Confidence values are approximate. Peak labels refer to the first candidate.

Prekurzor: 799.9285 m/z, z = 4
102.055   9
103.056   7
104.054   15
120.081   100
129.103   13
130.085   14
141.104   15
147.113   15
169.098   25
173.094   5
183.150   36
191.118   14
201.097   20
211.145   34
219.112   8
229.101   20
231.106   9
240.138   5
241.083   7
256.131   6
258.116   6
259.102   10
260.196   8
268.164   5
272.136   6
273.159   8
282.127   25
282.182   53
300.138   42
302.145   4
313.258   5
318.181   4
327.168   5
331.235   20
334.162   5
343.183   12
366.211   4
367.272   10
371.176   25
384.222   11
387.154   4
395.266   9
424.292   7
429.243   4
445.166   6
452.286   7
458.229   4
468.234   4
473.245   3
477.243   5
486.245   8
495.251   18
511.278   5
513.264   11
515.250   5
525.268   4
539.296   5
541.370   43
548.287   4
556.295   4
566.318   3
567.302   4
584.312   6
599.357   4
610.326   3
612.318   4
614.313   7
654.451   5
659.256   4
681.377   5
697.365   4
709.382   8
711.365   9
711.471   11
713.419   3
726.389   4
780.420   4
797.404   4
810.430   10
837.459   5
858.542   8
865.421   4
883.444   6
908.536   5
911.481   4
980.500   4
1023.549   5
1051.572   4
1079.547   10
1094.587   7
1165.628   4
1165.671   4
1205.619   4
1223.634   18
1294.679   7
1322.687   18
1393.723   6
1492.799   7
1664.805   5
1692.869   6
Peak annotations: 147.113 = y1 +K, 260.196 = y2 +I, 331.235 = y3 +A, 541.370 = y5 +PI, 654.451 = y6 +L, 711.471 = y7 +G, 858.542 = y8 +F, 169.098 = b2 +AP, 300.138 = b3 +M, 371.176 = b4 +A, 468.234 = b5 +P, 883.444 = b9, 980.500 = b10 +P, 1079.547 = b11 +V, 1322.687 = b13 +KD, 1393.723 = b14 +A, 697.365 = b14^2, 797.404 = b16^2 +AE, 1692.869 = b17 +V, 129.103 = y1-H2O, 130.085 = y1-NH3, 282.127 = b3-H2O, 865.421 = b9-H2O, 141.104 = a2, 343.183 = a4, 1294.679 = a13, 183.150 = LP-CO internal, 191.118 = AF-CO internal, 211.145 = LP internal, 219.112 = AF internal, 229.101 = PM internal, 256.131 = PGT internal, 268.164 = GLP internal, 282.182 = PIA internal, 318.181 = VAF internal, 327.168 = APGT internal, 384.222 = PGTK internal, 387.154 = DAAE internal, 395.266 = LPIA internal, 610.326 = PGTKEP internal, 102.055 = immonium E, 104.054 = immonium M, 120.081 = immonium F
Candidate peptides: {"APMAPGTKEPVKDAAEVVAFAEEFGLPIAIK": "very high, 99%"}
Mods: none | Elemental formula: C147H234N34O43S | Theoretical neutral mass: 3195.6890 Da | Explained intensity: 66% | Cleavages seen: 18 of 30 | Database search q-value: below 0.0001 | Protein match: Biotin-dependent acyl-coenzyme A carboxylase alpha3 subunit (Cgl0700, Q79VI2) | Protein positions: 134-164 | Protein's organism: Corynebacterium glutamicum

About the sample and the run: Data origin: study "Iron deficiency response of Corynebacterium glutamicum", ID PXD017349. Sample source (organism): Corynebacterium glutamicum ATCC 13032. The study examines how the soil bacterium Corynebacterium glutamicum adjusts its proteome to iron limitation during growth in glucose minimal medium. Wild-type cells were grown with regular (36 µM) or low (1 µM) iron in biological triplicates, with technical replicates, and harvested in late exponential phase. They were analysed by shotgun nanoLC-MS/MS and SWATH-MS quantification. Recorded for this sample: strain: ATCC 13032; genotype: wild type; material: cells; medium: glucose minimal medium; time: late exponential phase; treatment: regular iron; dose: 36 µM iron. Enzyme: trypsin. Mass spectrometer: TripleTOF 6600.